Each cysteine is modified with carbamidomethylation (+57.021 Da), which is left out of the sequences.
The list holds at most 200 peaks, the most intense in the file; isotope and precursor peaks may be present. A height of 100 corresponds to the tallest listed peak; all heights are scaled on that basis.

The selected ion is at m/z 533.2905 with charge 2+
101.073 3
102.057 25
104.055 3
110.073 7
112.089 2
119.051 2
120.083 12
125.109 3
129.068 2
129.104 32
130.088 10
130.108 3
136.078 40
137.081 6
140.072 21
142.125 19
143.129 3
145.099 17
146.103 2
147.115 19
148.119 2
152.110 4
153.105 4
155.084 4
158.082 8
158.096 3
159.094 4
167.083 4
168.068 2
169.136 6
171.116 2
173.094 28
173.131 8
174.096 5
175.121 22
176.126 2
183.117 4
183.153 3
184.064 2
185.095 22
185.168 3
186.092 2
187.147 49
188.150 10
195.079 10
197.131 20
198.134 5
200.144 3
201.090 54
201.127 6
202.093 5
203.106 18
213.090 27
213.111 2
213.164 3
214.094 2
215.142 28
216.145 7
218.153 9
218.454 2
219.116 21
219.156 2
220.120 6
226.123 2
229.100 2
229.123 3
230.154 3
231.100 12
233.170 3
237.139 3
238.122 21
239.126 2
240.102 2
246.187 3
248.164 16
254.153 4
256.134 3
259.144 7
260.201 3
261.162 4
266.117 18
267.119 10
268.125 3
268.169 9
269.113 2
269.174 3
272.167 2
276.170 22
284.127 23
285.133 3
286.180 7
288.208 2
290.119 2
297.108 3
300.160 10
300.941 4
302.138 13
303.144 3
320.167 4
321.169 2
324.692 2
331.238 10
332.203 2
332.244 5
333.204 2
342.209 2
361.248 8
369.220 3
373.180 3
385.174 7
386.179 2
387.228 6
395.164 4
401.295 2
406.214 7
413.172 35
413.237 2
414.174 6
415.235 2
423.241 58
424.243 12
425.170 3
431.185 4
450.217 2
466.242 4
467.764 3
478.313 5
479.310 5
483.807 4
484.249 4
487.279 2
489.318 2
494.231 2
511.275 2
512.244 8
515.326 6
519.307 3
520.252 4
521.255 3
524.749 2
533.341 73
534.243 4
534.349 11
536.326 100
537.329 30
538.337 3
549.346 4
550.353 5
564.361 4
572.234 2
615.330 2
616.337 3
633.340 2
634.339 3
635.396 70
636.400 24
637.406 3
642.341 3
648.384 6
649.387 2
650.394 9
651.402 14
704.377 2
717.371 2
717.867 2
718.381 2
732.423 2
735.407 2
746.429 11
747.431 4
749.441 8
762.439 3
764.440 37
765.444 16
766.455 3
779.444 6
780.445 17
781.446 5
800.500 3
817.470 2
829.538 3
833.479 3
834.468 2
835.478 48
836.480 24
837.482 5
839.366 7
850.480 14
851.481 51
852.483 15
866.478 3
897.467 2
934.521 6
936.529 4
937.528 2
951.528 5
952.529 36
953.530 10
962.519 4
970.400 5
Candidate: ETAEVLFTR (confident, 99%)
Theoretical neutral mass: 1064.5502 Da; Mass error: +15.2 ppm; Matched intensity: 38%; Bonds covered: 8 of 8; Observed mass: 1064.566 Da; Stretches of unproven order: none
Fragment ions:
- 175.121: y1
- 276.170: y2
- 423.241: y3
- 536.326: y4
- 635.396: y5
- 764.440: y6
- 835.478: y7
- 936.529: y8
- 231.100: b2
- 302.138: b3
- 431.185: b4
- 158.096: y1-NH3
- 259.144: y2-NH3
- 406.214: y3-NH3
- 746.429: y6-H2O
- 817.470: y7-H2O
- 213.090: b2-H2O
- 284.127: b3-H2O
- 413.172: b4-H2O
- 512.244: b5-H2O
- 102.057: a1
- 203.106: a2
- 300.160: internal-AEV
- 342.209: internal-EVL
- 112.089: immonium R-NH3
- 120.083: immonium F
- 176.126: y1 isotope
- 214.094: b2-H2O isotope
- 285.133: b3-H2O isotope
- 303.144: b3 isotope
- 414.174: b4-H2O isotope
- 424.243: y3 isotope
- 537.329: y4 isotope
- 538.337: y4 2nd isotope
- 636.400: y5 isotope
- 637.406: y5 2nd isotope
- 747.431: y6-H2O isotope
- 765.444: y6 isotope
- 836.480: y7 isotope
- 837.482: y7 2nd isotope
- 937.528: y8 isotope
Another precursor seems to contribute: ITAETAFLAK (2+, m/z 532.81): y1 147.115, b2 215.142, y2 218.153, b3 286.180, y3 331.238, y5 549.346, y6 650.394, y7 779.444, y8 850.480, y9 951.528

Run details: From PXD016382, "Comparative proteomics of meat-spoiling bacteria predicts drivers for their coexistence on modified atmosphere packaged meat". The sample: material: bacterial cells; medium: meat simulation medium; time: exponential growth phase. The proteins had been digested by trypsin. Setup: Q Exactive HF-X, HCD.